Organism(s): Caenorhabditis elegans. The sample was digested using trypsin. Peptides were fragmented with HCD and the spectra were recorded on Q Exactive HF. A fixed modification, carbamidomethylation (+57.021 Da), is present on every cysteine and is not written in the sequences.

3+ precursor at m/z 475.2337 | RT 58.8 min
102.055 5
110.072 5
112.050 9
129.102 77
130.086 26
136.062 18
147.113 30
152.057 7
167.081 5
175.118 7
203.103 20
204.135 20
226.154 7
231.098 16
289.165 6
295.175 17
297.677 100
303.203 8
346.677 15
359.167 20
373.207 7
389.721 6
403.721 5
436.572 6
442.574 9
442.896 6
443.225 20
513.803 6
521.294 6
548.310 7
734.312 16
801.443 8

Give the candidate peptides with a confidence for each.
TES[+79.9663]PKPNSTVVGK
Certainty: 0.98
Alternative assignments: -

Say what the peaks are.
y1 at 147.113, y2 at 204.135, y3 at 303.203, y8 at 801.443, y10++ at 513.803, b2 at 231.098, y1-H2O at 129.102, y1-NH3 at 130.086, y11-H3PO4++ at 548.310, a2 at 203.103, parent-H3PO4+++ at 442.574, Imm-E at 102.055

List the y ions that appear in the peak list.
y1, y2, y3, y8 and y10.

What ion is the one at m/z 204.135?
The ion at m/z 204.135 is y2, corresponding to the last 2 residues (GK), charge 1+.

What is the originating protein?
Peptidase M23 (CELE_E02H9.3, H2KZK8), residues 231 to 243 (other genes whose proteins hold it: 1).